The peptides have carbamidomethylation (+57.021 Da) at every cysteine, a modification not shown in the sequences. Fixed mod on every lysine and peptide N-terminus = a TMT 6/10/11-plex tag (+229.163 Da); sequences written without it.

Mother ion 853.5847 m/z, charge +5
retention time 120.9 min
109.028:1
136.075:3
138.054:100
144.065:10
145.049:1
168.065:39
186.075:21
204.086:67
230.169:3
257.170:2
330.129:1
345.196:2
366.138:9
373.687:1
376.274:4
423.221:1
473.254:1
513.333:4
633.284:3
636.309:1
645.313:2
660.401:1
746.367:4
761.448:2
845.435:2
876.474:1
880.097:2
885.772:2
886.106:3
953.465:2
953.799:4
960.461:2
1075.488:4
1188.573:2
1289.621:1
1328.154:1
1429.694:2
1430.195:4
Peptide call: DQCIVDDITYNVNDTFHK carrying about 1607 Da of N-glycan of unsettled composition, taking the precursor as the M+2 isotope peak [0.90]
Neutral mass: 4262.887 Da
Fragment annotation: 136.075 [immonium Y], 138.054 [ox HexNAc fragment], 144.065 [ox HexNAc fragment], 168.065 [ox HexNAc-2H2O], 186.075 [ox HexNAc-H2O], 204.086 [ox HexNAc], 230.169 [tag ion], 257.170 [y2 2+], 330.129 [int VDD], 345.196 [b1], 366.138 [ox HexHexNAc], 376.274 [y1], 473.254 [b2], 513.333 [y2], 633.284 [b3], 660.401 [y3], 746.367 [b4], 761.448 [y4], 845.435 [b5], 876.474 [y5], 885.772 [Y0 3+], 886.106 [Y0 3+ iso1], 953.465 [Y1 3+], 953.799 [Y1 3+ iso1], 960.461 [b6], 1075.488 [b7], 1188.573 [b8], 1289.621 [b9], 1328.154 [Y0 2+], 1429.694 [Y1 2+], 1430.195 [Y1 2+ iso1]

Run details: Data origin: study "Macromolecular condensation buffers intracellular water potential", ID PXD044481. The biological material was derived from Mus musculus. Sample conditions: material: primary lung fibroblasts; tmt channels: control, hypoosmotic, hyperosmotic, low temperature, high temperature (duplicates) mixed in one run. enzyme=trypsin. Precursors were fragmented using HCD; instrument: Q Exactive.